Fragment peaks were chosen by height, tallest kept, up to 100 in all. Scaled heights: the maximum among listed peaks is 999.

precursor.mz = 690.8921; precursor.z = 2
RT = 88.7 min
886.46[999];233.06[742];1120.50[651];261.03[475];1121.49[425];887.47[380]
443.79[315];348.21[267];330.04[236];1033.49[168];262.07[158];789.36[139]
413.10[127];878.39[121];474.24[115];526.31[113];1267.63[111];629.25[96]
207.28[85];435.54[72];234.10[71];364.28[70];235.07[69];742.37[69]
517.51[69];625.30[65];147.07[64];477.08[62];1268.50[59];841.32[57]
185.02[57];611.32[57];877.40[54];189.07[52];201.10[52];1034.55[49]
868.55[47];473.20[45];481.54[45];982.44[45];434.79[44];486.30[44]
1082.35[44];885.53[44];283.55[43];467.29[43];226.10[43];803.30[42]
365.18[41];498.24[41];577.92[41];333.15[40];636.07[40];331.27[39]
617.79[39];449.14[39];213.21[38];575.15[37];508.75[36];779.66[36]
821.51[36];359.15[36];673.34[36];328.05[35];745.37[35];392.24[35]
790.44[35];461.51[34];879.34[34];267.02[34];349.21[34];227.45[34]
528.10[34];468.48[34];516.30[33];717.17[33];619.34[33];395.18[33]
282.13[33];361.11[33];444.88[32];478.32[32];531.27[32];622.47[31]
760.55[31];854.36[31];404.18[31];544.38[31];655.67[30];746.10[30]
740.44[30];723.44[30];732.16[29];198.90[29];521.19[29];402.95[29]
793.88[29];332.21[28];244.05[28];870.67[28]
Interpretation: IFSFPTTIIVDK
Reliability: very high
Alternatives: none in contention
Modifications: none | Molecular formula: C67H105N13O18 | Monoisotopic mass: 1379.7701 Da | Bond coverage: 9 of 11 | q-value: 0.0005 | Protein: Antioxidant, AhpC/TSA family (HMPREF0389_01080, D6GQV4) | Position in protein: 154-165 | Observed mass: 1379.770 Da
Annotated peaks:
886.46  y8
233.06  a2
1120.50  y10
261.03  b2
1121.49  y10 isotope
887.47  y8 isotope
443.79  y8++
348.21  b3
330.04  b3-H2O
1033.49  y9
262.07  y2
789.36  y7
474.24  y4
1267.63  y11
147.07  y1
1268.50  y11 isotope
1034.55  y9 isotope
467.29  a4
790.44  y7 isotope
361.11  y3

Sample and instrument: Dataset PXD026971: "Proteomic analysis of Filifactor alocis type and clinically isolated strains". The specimen is from Filifactor alocis. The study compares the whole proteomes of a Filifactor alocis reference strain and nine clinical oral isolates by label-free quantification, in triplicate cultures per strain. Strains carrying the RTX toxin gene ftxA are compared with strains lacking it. Plate-grown cells (FAA, anaerobic, 3 days) suspended in PBS, digested with PreOmics iST kit; nano-LC C18 (EASY-Spray) 110 min gradient, Orbitrap Fusion DDA, HCD ion trap MS/MS; pooled reference sample for Progenesis label-free quantification. Sample details: material: cells; medium: fastidious anaerobe agar; time: 3 days; extract: tryptic digest (PreOmics iST). Digested with trypsin. The measurements used Orbitrap Fusion as the mass spectrometer and HCD for fragmentation. Low-resolution MS/MS; allow 0.5 m/z on fragment masses.